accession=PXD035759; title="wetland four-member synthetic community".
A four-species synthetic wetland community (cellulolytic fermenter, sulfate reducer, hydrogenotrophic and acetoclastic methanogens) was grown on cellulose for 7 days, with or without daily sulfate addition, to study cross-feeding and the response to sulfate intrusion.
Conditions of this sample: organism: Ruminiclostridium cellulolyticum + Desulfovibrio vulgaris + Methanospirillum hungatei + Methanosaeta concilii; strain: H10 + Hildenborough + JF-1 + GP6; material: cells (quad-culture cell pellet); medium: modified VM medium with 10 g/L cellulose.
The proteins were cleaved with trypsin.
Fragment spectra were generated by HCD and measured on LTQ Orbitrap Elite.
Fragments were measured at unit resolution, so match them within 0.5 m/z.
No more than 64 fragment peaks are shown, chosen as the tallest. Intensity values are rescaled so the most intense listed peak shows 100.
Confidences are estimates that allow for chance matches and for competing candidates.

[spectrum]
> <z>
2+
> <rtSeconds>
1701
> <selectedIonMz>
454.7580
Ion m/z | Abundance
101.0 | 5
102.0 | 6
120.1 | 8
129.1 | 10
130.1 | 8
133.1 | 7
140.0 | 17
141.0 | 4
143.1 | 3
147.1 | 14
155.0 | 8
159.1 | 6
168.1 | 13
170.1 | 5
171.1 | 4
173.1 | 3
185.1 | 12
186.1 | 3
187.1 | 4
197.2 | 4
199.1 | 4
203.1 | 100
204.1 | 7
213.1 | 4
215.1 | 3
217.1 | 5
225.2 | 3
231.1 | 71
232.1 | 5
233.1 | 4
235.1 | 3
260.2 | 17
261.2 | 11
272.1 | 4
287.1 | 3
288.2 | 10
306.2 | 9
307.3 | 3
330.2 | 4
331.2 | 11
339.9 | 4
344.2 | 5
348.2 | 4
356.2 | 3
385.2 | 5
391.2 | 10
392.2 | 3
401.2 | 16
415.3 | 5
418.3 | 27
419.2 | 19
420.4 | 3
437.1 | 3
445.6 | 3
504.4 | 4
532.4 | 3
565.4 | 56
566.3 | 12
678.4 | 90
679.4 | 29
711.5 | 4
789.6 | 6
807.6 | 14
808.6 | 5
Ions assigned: 203.1 = a2; 678.4 = y6; 231.1 = b2; 565.4 = y5; 679.4 = y6 M+1; 418.3 = y4; 260.2 = y2; 401.2 = y4-NH3; 147.1 = y1; 807.6 = y7; 566.3 = y5 M+1; 331.2 = y3; 129.1 = y1-H2O; 120.1 = imm(F); 808.6 = y7 M+1; 344.2 = b3; 213.1 = b2-H2O
Putative peptide: TEIFSAIK [0.99]
Formula: C42H69N9O13
Mass error: -0.0 ppm
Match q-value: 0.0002
Protein: Major tropism determinant N-terminal domain-containing protein (Ccel_1095, B8HZV4)
Position in protein: 169-176
Species: Ruminiclostridium cellulolyticum
Neutral mass: 907.501 Da
Residues the ladder does not order: none